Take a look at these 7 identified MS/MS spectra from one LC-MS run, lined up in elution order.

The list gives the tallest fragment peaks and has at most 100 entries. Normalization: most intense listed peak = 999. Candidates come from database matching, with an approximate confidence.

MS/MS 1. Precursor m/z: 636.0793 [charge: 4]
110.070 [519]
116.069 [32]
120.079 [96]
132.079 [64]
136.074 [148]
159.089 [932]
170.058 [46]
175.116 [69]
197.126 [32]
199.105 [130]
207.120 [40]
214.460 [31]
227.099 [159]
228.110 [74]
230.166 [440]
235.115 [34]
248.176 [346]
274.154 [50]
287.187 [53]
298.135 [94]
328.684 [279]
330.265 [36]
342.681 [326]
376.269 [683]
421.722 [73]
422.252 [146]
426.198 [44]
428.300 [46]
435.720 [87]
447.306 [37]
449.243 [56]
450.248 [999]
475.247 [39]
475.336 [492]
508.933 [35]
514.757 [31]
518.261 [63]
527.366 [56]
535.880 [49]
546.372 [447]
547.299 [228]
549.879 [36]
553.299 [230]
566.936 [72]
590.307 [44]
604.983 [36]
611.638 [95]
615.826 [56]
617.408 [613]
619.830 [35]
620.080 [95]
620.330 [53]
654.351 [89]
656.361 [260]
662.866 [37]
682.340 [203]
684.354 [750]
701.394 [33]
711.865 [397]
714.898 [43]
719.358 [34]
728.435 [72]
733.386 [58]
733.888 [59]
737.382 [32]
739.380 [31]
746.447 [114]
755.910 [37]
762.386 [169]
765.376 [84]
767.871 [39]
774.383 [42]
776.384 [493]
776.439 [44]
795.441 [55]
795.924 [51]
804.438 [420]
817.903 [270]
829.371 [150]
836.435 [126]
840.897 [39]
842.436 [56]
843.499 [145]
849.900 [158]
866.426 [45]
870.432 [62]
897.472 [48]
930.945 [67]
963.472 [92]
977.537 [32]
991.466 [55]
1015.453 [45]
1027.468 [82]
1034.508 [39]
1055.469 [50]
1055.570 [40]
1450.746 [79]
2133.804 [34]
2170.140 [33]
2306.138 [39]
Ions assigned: y1 +K(+229.16) at 376.27; y2 +V at 475.34; y3 +A at 546.37; y4 +A at 617.41; y5 +E at 746.45; y6 +P at 843.50; y6^2+ at 422.25; y13^2+ at 836.44; b1 +(+229.16)-G at 287.19; b2 +Y at 450.25; b3 +P at 547.30; b4 +H at 684.35; b4^2+ at 342.68; b5 +W at 870.43; b5^2+ at 435.72; b9^2+ at 654.35; b10^2+ +D at 711.87; b11^2+ +E at 776.38; b12^2+ +M(+15.99) at 849.90; b12^3+ at 566.94; y5-H2O at 728.44; y8-CH4SO at 1055.57; y13-CH4SO^2+ at 804.44; b11-NH3^2+ at 767.87; b12-H2O^2+ at 840.90; a4 at 656.36; a5 at 842.44; parent-CH4SO^4+ at 620.08; PE-CO internal at 199.11; PH-CO internal at 207.12; PE internal at 227.10; PH internal at 235.12; PEA internal at 298.14; PARID internal at 553.30; PARIDE internal at 682.34; immonium H at 110.07; immonium Y at 136.07; immonium W at 159.09; intact tag at 230.17; parent-CH4SO^4+ iso1 at 620.33
Matches:
- (+229.16)-GYPHWPARIDEM(+15.99)PEAAVK(+229.16) (confidence 99%)
Mods: a TMT 6/10/11-plex tag on the N-terminus, oxidation on M12 and a TMT 6/10/11-plex tag on K18
Bond coverage: 14 of 17
Organism: Mus musculus

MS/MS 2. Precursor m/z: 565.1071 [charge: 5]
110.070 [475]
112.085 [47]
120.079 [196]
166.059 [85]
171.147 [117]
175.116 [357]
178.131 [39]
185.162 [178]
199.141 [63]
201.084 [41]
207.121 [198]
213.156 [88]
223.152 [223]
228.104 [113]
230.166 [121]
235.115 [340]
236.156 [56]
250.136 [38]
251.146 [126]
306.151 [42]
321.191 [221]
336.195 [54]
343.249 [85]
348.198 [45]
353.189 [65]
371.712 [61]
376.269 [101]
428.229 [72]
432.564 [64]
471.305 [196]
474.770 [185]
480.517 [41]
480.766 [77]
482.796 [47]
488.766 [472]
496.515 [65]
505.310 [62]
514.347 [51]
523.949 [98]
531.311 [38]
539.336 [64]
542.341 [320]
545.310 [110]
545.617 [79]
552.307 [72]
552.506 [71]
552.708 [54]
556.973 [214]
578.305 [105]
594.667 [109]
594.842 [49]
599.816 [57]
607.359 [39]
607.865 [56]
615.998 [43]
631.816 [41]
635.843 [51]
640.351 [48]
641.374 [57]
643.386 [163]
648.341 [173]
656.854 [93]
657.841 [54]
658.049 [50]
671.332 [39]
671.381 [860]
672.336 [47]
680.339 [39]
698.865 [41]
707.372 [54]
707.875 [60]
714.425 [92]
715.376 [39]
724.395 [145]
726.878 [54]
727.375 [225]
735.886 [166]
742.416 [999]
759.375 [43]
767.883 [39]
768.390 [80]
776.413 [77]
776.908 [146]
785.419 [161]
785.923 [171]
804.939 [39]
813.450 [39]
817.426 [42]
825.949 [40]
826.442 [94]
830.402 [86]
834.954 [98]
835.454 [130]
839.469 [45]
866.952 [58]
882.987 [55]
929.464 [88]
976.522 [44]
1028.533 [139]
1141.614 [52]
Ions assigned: y1 +R at 175.12; y5^2+ at 353.19; y13^2+ at 767.88; y14^2+ +V at 817.43; y15^2+ +V at 866.95; y15^3+ at 578.31; y16^3+ +I at 616.00; b1 +(+229.16)-L at 343.25; b2 +Q at 471.31; b3 +A at 542.34; b4 +E at 671.38; b5 +A at 742.42; b6 +P at 839.47; b7 +H at 976.52; b7^2+ at 488.77; b8^2+ +I at 545.31; b9^2+ +V at 594.84; y3-NH3 at 428.23; y5-CH4SO at 641.37; y5-CH4SO^2+ at 321.19; y10-NH3^2+ at 631.82; y11-NH3^2+ at 680.34; y13-CH4SO^2+ at 735.89; y13-NH3^2+ at 759.38; y14-CH4SO^2+ at 785.42; y15-CH4SO^2+ at 834.95; a3 at 514.35; a4 at 643.39; a5 at 714.43; parent-CH4SO^5+ at 552.31; VV-CO internal at 171.15; IV-CO internal at 185.16; VV internal at 199.14; AE internal at 201.08; PH-CO internal at 207.12; IV internal at 213.16; HI-CO internal at 223.15; PH internal at 235.12; HI internal at 251.15; APH internal at 306.15; PHI internal at 348.20; PGRVFD internal at 672.34; immonium H at 110.07; immonium R-NH3 at 112.09; immonium F at 120.08; intact tag at 230.17; parent-CH4SO^5+ iso1 at 552.51; parent-CH4SO^5+ iso2 at 552.71; y14-CH4SO^2+ iso1 at 785.92; y15-CH4SO^2+ iso1 at 835.45
Matches:
- (+229.16)-LQAEAPHIVVGTPGRVFDM(+15.99)LNRR (confidence 99%)
Mods: a TMT 6/10/11-plex tag on the N-terminus and oxidation on M19
Bond coverage: 12 of 22
Organism: Mus musculus

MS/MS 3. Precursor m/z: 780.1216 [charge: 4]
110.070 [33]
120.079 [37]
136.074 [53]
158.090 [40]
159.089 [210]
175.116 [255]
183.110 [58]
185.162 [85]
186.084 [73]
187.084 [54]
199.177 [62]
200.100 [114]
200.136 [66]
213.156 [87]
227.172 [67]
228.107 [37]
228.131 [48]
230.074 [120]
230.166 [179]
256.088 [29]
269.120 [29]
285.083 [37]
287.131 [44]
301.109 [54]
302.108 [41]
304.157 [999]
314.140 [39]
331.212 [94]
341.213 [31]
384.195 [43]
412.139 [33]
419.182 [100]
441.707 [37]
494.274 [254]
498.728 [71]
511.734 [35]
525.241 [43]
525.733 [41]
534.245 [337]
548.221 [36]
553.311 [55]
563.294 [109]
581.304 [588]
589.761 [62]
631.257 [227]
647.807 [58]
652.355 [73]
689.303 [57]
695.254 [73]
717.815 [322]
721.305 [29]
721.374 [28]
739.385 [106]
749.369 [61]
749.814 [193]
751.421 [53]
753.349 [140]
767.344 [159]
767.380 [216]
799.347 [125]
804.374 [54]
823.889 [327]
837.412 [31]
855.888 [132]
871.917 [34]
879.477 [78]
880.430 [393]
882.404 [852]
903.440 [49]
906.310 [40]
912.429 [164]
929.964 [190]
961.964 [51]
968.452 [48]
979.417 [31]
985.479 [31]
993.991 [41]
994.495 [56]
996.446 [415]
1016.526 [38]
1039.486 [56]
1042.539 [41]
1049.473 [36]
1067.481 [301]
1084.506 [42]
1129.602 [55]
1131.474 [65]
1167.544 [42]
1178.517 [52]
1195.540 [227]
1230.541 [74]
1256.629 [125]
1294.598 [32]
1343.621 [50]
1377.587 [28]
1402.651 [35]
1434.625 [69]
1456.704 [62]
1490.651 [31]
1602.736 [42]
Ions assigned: y1 +R at 175.12; y2 +E at 304.16; y3 +D at 419.18; y4 +E at 548.22; y5 +M(+15.99) at 695.25; y9^2+ at 721.31; y10^2+ +G at 749.81; y11^2+ +V at 799.35; y12^2+ +L at 855.89; y13^2+ +L at 912.43; y14^2+ +V at 961.96; b1 +(+229.16)-T at 331.21; b2 +Y at 494.27; b3 +S at 581.30; b4 +W at 767.38; b5 +D at 882.40; b6 +N at 996.45; b7 +A at 1067.48; b8 +Q at 1195.54; b9 +V at 1294.60; y1-NH3 at 158.09; y2-NH3 at 287.13; y5-CH4SO at 631.26; y7-CH4SO at 906.31; y9-CH4SO^2+ at 689.30; y10-CH4SO at 1434.63; y10-CH4SO^2+ at 717.82; y11-CH4SO^2+ at 767.34; y12-CH4SO^2+ at 823.89; y13-CH4SO^2+ at 880.43; y14-CH4SO^2+ at 929.96; b3-H2O at 563.29; b4-H2O at 749.37; b6-NH3 at 979.42; b7-H2O at 1049.47; b8-NH3 at 1178.52; a3 at 553.31; a4 at 739.39; a6 at 968.45; a7 at 1039.49; a8 at 1167.54; VL-CO internal at 185.16; NA internal at 186.08; LL-CO internal at 199.18; AQ internal at 200.10; QV-CO internal at 200.14; VL internal at 213.16; LL internal at 227.17; QV internal at 228.13; DN internal at 230.07; DNA internal at 301.11; WD internal at 302.11; NAQ internal at 314.14; QVL internal at 341.21; immonium Y at 136.07; immonium W at 159.09; intact tag at 230.17
Matches:
- (+229.16)-TYSWDNAQVLLVGNK(+229.16)C(+57.02)DM(+15.99)EDER (confidence 99%)
Mods: a TMT 6/10/11-plex tag on the N-terminus, a TMT 6/10/11-plex tag on K15, carbamidomethylation on C16 and oxidation on M18
Bond coverage: 18 of 21
Organism: Mus musculus

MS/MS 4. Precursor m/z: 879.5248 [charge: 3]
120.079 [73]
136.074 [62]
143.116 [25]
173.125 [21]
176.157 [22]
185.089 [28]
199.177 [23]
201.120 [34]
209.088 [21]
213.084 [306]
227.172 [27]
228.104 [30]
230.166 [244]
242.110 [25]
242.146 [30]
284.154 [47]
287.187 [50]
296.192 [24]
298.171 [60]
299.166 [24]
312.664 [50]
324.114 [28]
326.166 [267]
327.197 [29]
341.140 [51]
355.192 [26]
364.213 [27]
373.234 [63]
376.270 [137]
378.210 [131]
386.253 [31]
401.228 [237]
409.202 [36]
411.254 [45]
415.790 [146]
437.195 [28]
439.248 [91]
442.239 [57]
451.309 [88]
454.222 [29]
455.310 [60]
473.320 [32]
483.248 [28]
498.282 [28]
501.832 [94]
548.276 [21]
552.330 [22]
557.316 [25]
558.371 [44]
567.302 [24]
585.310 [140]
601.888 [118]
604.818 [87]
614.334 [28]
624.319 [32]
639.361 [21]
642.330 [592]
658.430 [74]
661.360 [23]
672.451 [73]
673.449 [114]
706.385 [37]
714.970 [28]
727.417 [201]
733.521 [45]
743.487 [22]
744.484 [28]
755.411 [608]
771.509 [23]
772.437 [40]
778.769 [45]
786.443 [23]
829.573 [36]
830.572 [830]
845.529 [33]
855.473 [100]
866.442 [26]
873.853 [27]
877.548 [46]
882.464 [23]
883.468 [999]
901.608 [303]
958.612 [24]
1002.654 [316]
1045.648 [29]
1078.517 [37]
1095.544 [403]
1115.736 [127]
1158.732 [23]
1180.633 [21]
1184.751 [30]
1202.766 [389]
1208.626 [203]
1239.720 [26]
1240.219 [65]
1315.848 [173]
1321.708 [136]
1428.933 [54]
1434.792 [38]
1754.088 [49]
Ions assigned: y1 +K(+229.16) at 376.27; y2 +K(+229.16) at 733.52; y3 +P at 830.57; y3^2+ at 415.79; y4 +A at 901.61; y4^2+ at 451.31; y5 +T at 1002.65; y5^2+ at 501.83; y6 +L at 1115.74; y6^2+ at 558.37; y7 +S at 1202.77; y7^2+ at 601.89; y8 +I at 1315.85; y8^2+ at 658.43; y9 +L at 1428.93; y9^2+ at 714.97; y10^2+ +L at 771.51; y12 +PD at 1754.09; y12^2+ at 877.55; b1 +(+229.16)-G at 287.19; b2 +N at 401.23; b3 +P at 498.28; b4 +S at 585.31; b5 +G at 642.33; b6 +I at 755.41; b7 +Q at 883.47; b9 +PD at 1095.54; b10 +L at 1208.63; b11 +L at 1321.71; b12 +I at 1434.79; y7-H2O at 1184.75; b4-H2O at 567.30; b5-H2O at 624.32; b7-NH3 at 866.44; b9-NH3 at 1078.52; a2 at 373.23; a4 at 557.32; a5 at 614.33; a6 at 727.42; a7 at 855.47; a10 at 1180.63; parent-NH3^3+ at 873.85; IS-CO internal at 173.13; PS internal at 185.09; LL-CO internal at 199.18; IS internal at 201.12; PD internal at 213.08; LL internal at 227.17; PSG internal at 242.11; IQ internal at 242.15; GIQ internal at 299.17; PDL internal at 326.17; QPD internal at 341.14; PSGI internal at 355.19; PDLL internal at 439.25; IQPD internal at 454.22; PK(+229.16) internal at 455.31; PSGIQ internal at 483.25; PDLLI internal at 552.33; PDLLIS internal at 639.36; intact tag at 230.17
Matches:
- (+229.16)-GNPSGIQPDLLISLTAPK(+229.16)K(+229.16) (confidence 99%)
Mods: a TMT 6/10/11-plex tag on the N-terminus, a TMT 6/10/11-plex tag on K18 and a TMT 6/10/11-plex tag on K19
Bond coverage: 17 of 18
Organism: Mus musculus

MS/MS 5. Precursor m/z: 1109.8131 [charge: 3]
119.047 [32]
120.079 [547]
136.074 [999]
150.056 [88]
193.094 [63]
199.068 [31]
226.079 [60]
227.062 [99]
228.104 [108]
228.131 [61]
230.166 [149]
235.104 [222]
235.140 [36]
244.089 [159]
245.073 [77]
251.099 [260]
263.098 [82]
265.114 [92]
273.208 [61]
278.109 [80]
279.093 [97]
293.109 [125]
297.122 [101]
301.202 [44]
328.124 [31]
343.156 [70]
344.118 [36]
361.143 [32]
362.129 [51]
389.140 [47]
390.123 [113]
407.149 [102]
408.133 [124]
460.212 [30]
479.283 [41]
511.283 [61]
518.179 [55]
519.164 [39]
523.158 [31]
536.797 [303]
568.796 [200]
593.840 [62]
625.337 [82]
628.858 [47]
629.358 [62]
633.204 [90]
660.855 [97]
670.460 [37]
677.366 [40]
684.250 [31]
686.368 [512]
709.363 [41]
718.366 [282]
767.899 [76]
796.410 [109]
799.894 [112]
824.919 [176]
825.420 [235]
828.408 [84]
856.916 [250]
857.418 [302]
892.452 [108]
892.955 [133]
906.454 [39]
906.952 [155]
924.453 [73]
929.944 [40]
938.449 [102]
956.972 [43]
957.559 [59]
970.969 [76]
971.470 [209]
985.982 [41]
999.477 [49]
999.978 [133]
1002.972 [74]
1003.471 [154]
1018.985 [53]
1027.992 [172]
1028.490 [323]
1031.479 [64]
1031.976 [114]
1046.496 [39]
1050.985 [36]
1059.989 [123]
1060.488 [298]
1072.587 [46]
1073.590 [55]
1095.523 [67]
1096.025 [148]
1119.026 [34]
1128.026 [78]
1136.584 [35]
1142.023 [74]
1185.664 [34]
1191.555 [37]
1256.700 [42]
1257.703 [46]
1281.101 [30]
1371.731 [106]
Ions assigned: y1 +M at 150.06; y2 +F at 297.12; b1 +(+229.16)-A at 301.20; b5^2+ at 511.28; b6 +D at 1136.58; b6^2+ at 568.80; b7^2+ +L at 625.34; b8^2+ +A at 660.86; b9^2+ +D at 718.37; b10^2+ +Y at 799.89; b11^2+ +G at 828.41; b12^2+ +G at 856.92; b13^2+ +Y at 938.45; b14^2+ +E at 1002.97; b15^2+ +G at 1031.48; b16^2+ +G at 1059.99; b5-CH4SO at 957.56; b6-CH4SO at 1072.59; b7-CH4SO at 1185.66; b8-CH4SO at 1256.70; b9-CH4SO at 1371.73; b9-H2O^2+ at 709.36; b13-NH3^2+ at 929.94; b16-H2O^2+ at 1050.99; a1 at 273.21; EGG-H2O internal at 226.08; EGG internal at 244.09; YGG internal at 278.11; VQD internal at 343.16; DYE-H2O internal at 390.12; QDY internal at 407.15; DYE internal at 408.13; DYED internal at 523.16; immonium F at 120.08; immonium Y at 136.07; intact tag at 230.17; b12^2+ iso1 at 857.42; b14^2+ iso1 at 1003.47; b15^2+ iso1 at 1031.98; b16^2+ iso1 at 1060.49; b6-CH4SO iso1 at 1073.59; b8-CH4SO iso1 at 1257.70
Matches:
- (+229.16)-ATM(+15.99)K(+229.16)DDLADYGGYEGGYVQDYEDFM (confidence 99%)
Mods: a TMT 6/10/11-plex tag on the N-terminus, oxidation on M3 and a TMT 6/10/11-plex tag on K4
Bond coverage: 15 of 24

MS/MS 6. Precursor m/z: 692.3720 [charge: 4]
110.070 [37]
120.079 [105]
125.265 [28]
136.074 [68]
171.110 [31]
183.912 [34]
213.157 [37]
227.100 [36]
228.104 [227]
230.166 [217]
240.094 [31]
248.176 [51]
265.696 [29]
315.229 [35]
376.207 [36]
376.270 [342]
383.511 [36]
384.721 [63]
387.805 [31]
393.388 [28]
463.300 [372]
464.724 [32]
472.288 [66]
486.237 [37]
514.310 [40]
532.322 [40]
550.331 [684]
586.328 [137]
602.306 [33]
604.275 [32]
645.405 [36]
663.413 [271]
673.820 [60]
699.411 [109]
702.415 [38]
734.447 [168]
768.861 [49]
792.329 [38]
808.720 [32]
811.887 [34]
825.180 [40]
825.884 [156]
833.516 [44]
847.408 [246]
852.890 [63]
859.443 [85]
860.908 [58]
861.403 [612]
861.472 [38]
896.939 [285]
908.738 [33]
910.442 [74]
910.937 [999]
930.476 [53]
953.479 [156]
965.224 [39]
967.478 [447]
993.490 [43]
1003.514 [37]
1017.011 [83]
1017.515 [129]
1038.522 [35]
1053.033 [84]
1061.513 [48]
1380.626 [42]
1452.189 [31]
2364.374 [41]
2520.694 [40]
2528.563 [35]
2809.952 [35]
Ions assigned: y1 +K(+229.16) at 376.27; y2 +S at 463.30; y3 +S at 550.33; y4 +L at 663.41; y5 +A at 734.45; y6 +V at 833.52; b2 +(+229.16)-IE at 472.29; b3 +N at 586.33; b4 +L at 699.41; b5 +C(+57.02) at 859.44; b6 +A at 930.48; b7 +M at 1061.51; b10 +GFD at 1380.63; b11^2+ +R at 768.86; b12^2+ +N at 825.88; b13^2+ +A at 861.40; b14^2+ +V at 910.94; b15^2+ +I at 967.48; b16^2+ +V at 1017.01; y3-H2O at 532.32; y4-H2O at 645.41; b13-NH3^2+ at 852.89; AV internal at 171.11; VI internal at 213.16; immonium F at 120.08; intact tag at 230.17; b16^2+ iso1 at 1017.52
Matches:
- (+229.16)-IENLC(+57.02)AMGFDRNAVIVALSSK(+229.16) (confidence 99%)
Mods: a TMT 6/10/11-plex tag on the N-terminus, carbamidomethylation on C5 and a TMT 6/10/11-plex tag on K21
Bond coverage: 17 of 20
Organism: Mus musculus

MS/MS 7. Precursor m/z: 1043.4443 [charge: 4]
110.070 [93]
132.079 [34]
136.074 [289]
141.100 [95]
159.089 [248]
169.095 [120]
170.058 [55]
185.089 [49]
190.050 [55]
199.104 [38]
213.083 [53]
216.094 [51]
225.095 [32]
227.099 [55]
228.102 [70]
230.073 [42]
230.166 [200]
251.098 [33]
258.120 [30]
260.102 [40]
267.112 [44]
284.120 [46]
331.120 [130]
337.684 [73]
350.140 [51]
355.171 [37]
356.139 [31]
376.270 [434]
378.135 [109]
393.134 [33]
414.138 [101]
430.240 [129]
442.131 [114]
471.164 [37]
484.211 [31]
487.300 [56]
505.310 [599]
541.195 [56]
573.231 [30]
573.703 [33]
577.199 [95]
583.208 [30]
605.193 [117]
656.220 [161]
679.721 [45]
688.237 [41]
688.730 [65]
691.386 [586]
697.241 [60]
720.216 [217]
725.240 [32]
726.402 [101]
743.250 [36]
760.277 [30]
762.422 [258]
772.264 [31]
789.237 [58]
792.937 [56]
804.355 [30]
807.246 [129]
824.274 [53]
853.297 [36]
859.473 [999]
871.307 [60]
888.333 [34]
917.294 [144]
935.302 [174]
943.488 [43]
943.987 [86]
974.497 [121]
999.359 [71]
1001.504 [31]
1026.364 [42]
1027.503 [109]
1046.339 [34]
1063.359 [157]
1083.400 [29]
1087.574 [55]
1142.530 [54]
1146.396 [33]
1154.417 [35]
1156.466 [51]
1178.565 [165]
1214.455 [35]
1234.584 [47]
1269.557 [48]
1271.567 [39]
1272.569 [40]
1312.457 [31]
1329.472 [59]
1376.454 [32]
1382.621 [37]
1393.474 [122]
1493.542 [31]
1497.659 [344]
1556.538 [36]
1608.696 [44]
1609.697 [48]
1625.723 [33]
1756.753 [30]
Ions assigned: y1 +K(+229.16) at 376.27; y2 +E at 505.31; y3 +W at 691.39; y4 +A at 762.42; y5 +P at 859.47; y5^2+ at 430.24; y6 +D at 974.50; y7 +L at 1087.57; y11^2+ at 792.94; y13^2+ +WD at 943.49; y17^2+ at 1178.57; b1 +(+42.01)-M(+15.99) at 190.05; b3 +DH at 442.13; b4 +Y at 605.19; b5 +D at 720.22; b6 +S at 807.25; b7 +Q at 935.30; b8 +Q at 1063.36; b11 +TND at 1393.47; b11^2+ at 697.24; b12 +Y at 1556.54; y2-H2O at 487.30; y3-NH3^2+ at 337.68; b3-CH4SO at 378.14; b4-CH4SO at 541.20; b5-CH4SO at 656.22; b6-CH4SO at 743.25; b6-H2O at 789.24; b7-CH4SO at 871.31; b7-H2O at 917.29; b8-CH4SO at 999.36; b8-NH3 at 1046.34; b9-H2O at 1146.40; b9-H2O^2+ at 573.70; b10-CH4SO at 1214.46; b11-CH4SO at 1329.47; b11-NH3 at 1376.45; b11-H2O^2+ at 688.24; b11-NH3^2+ at 688.73; a3 at 414.14; a4 at 577.20; PA-CO internal at 141.10; PA internal at 169.10; DP-CO internal at 185.09; PE-CO internal at 199.10; DP internal at 213.08; SQ internal at 216.09; PE internal at 227.10; ND internal at 230.07; AW internal at 258.12; MQ internal at 260.10; DPA internal at 284.12; DSQ internal at 331.12; PAW internal at 355.17; PEE internal at 356.14; NDY internal at 393.13; PEED internal at 471.16; PAWE internal at 484.21; DWDR internal at 573.23; PEEDWD internal at 772.26; immonium H at 110.07; immonium Y at 136.07; immonium W at 159.09; intact tag at 230.17; y13^2+ iso1 at 943.99
Matches:
- (+42.01)-M(+15.99)DHYDSQQTNDYMQPEEDWDRDLLLDPAWEK(+229.16) (confidence 99%)
Mods: acetylation on the N-terminus, oxidation on M1 and a TMT 6/10/11-plex tag on K31
Bond coverage: 19 of 30
Organism: Mus musculus

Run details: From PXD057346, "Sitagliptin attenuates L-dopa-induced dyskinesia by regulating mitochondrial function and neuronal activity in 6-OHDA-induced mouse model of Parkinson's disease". Species of origin: Mus musculus. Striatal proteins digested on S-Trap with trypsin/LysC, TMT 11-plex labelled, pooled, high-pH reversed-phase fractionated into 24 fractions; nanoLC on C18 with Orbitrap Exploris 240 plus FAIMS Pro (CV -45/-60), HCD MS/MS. Peptides were generated by digestion with trypsin. Peptides were fragmented with HCD and the spectra were recorded on Orbitrap Exploris 240.